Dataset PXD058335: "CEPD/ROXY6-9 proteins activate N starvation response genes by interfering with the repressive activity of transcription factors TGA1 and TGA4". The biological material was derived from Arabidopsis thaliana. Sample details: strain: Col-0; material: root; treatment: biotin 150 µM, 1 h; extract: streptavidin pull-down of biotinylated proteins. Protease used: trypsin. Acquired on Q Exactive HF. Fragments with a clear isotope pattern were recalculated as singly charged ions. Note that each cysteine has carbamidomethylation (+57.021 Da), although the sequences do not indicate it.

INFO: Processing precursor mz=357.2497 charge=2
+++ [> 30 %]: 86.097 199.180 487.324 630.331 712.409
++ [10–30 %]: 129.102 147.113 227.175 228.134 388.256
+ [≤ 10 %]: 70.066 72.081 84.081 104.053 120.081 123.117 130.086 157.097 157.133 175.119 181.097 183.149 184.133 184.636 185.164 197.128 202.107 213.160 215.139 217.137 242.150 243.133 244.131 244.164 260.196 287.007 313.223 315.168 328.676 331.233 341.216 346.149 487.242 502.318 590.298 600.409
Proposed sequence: LIVGALK
P(correct): 99%
Mods: none
Molecular formula: C34H64N8O8
Explained intensity: 59%
Neutral mass: 712.485 Da
Stretches of unproven order: none
Peaks accounted for:
147.113 y1
260.196 y2
331.233 y3
388.256 y4
487.324 y5
244.164 y5++
600.409 y6
227.175 b2
129.102 y1-H2O
130.086 y1-NH3
313.223 y3-H2O
199.180 a2
157.097 int VG
185.164 int IV-CO
213.160 int IV
228.134 int VGA
242.150 int GAL
341.216 int IVGA
72.081 imm V
84.081 imm K-NH3
86.097 imm L/I